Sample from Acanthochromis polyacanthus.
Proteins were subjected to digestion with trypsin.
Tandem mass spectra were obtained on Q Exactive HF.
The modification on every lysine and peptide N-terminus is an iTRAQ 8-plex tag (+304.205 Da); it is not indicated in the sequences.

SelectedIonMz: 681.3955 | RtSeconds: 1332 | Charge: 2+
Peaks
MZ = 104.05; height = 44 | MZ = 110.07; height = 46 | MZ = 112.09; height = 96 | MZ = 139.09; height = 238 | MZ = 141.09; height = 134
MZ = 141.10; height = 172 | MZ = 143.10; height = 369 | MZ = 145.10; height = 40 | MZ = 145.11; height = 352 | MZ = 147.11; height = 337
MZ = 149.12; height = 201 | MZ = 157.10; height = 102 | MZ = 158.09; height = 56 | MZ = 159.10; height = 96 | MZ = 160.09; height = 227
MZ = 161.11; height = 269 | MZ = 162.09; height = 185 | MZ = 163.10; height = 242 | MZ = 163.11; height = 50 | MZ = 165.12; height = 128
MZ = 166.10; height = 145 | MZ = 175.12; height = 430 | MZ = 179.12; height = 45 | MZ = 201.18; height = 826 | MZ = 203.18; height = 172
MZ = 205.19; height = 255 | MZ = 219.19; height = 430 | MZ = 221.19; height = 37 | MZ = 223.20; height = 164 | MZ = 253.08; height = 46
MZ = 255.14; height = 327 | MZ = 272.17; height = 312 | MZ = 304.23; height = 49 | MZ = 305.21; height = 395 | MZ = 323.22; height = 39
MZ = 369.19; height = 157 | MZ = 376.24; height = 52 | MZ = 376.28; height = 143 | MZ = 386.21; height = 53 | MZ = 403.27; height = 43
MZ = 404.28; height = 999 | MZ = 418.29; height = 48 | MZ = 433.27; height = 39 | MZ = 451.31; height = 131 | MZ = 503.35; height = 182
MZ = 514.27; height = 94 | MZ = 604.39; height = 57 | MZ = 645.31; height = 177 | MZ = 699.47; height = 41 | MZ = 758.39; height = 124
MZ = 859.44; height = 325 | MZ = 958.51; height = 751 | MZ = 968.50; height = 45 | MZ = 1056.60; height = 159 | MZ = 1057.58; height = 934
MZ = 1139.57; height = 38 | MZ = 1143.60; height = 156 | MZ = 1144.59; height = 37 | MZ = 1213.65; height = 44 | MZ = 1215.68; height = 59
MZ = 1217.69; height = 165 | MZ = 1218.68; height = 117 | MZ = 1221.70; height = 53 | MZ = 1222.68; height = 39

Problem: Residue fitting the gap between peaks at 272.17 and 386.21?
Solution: The gap equals 114.04 and corresponds to asparagine (N), which has a residue mass of 114.04.

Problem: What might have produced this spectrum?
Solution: VVTIMQNPR
Confidence in the match: firm, 99%

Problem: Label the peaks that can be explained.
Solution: {"imm M": 104.05, "imm R-NH3": 112.09, "y1-NH3+": 158.09, "y1+": 175.12, "y2-NH3+": 255.14, "y2+": 272.17, "cleaved tag": 305.21, "y3-NH3+": 369.19, "a1+": 376.28, "y3+": 386.21, "b1+": 404.28, "b2+": 503.35, "y4+": 514.27, "b3+": 604.39, "y5+": 645.31, "b4-H2O+": 699.47, "y6+": 758.39, "y7+": 859.44, "y8+": 958.51}